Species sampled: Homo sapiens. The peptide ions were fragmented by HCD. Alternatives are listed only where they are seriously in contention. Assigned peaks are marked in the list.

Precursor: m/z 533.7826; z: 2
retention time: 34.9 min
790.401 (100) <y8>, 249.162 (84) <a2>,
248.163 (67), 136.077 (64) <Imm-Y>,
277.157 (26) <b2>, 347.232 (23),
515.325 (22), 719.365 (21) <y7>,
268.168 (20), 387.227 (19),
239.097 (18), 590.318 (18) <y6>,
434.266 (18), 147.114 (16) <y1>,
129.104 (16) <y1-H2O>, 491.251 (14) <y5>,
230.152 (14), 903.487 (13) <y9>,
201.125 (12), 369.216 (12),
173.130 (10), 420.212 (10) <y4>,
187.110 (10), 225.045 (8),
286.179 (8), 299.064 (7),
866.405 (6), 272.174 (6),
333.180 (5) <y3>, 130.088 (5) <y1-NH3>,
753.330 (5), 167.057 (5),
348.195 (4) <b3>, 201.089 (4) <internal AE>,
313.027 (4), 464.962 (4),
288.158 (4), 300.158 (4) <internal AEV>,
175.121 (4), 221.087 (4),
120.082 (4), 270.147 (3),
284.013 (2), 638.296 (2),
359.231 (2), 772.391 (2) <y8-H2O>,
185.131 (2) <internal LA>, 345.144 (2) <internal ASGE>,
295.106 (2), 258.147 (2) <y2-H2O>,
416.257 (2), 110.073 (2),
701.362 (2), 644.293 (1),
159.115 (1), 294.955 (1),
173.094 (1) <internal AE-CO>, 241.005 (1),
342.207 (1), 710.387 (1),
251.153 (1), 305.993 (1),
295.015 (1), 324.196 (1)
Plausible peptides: {"YLAEVASGEK": 0.90, "EFAERSVTK": 0.05}
PTMs: none
Molecular formula: C47H75N11O17
Monoisotopic mass: 1065.5342 Da
Precursor mass error: +15.4 ppm
Intensity explained: 55%
Backbone bonds with an ion: 8 of 9
Measured neutral mass: 1065.551 Da